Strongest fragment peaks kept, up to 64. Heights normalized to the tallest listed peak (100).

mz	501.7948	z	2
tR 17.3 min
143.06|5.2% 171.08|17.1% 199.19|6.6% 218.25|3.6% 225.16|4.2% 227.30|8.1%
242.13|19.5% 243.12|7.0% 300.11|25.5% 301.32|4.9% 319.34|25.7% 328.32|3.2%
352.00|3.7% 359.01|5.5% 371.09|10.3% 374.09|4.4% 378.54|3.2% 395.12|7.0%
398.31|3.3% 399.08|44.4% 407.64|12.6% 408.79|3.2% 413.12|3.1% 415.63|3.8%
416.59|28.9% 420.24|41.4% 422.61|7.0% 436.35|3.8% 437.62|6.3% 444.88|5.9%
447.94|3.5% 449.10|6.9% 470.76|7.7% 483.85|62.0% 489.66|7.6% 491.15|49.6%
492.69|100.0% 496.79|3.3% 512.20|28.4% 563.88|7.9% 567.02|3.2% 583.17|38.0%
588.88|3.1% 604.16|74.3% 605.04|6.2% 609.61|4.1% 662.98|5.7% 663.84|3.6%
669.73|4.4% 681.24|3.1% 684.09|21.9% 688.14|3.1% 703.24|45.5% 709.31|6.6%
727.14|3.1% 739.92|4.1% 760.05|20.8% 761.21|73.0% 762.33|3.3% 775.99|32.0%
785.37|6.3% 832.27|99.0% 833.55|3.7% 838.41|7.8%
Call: AVEVIATTAK (99%)
Mods: none | Error: -0.7 ppm | Share of listed intensity explained: 64% | Backbone bonds with an ion: 7 of 9 | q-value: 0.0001 | Residues the ladder does not order: A1-V2, A9-K10
Fragment assignments: [(143.06, "a2"), (171.08, "b2"), (300.11, "b3"), (319.34, "y3"), (371.09, "a4"), (399.08, "b4"), (407.64, "y8-H2O++"), (416.59, "y8++"), (420.24, "y4"), (491.15, "y5"), (492.69, "precursor-H2O++"), (512.20, "b5"), (583.17, "b6"), (604.16, "y6"), (605.04, "y6 iso1"), (684.09, "b7"), (703.24, "y7"), (785.37, "b8"), (832.27, "y8"), (838.41, "b9-H2O")]

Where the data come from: Peptides were produced with trypsin as the protease. Data were collected with CID fragmentation on Orbitrap Fusion Lumos. The fragment scans are low resolution (about ±0.5 m/z).